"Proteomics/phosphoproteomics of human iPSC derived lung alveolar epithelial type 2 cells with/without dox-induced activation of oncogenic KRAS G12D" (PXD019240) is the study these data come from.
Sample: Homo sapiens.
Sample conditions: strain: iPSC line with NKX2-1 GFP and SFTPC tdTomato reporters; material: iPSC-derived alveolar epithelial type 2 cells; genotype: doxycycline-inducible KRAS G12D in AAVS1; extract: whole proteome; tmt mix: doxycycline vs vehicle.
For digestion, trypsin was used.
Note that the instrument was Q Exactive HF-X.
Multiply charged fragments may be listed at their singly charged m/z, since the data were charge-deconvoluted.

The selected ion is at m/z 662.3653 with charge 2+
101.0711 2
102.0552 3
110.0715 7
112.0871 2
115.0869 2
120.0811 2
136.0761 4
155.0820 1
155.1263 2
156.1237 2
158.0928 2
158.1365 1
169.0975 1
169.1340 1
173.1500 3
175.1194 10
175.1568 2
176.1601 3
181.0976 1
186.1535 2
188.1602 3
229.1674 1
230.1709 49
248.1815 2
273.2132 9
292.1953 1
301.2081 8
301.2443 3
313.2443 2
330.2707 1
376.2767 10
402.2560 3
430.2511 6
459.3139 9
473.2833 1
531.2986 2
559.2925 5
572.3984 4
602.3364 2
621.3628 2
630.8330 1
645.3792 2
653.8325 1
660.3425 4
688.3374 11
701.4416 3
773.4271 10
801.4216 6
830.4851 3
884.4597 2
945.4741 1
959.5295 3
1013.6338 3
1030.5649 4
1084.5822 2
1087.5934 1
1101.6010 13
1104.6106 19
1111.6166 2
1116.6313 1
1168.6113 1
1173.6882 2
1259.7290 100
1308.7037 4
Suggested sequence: [TMT6plex]-AEEEIM[Oxidation]K[TMT6plex] [99%]
Modifications: a TMT 6/10/11-plex tag on the N-terminus, oxidation on M6 and a TMT 6/10/11-plex tag on K7; Elemental formula: C51[13C]8H100N10[15N]2O19S; Calculated mass: 1322.7157 Da; Matched intensity: 40%; Cleavages seen: 6 of 6; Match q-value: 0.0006; Protein: Insulin-like growth factor 2 mRNA-binding protein 3 (IGF2BP3, O00425); Location: 339-345
Annotation: 230.1709 [tag ion]; 688.3374 [b4]; 376.2767 [y1]; 773.4271 [a5]; 273.2132 [a1]; 459.3139 [y2-CH4SO]; 301.2081 [b1]; 430.2511 [b2]; 801.4216 [b5]; 559.2925 [b3]; 572.3984 [y3-CH4SO]; 660.3425 [a4]; 959.5295 [y6-CH4SO]; 701.4416 [y4-CH4SO]; 102.0552 [immonium E]; 402.2560 [a2]; 830.4851 [y5-CH4SO]; 531.2986 [a3]; 884.4597 [b6-CH4SO]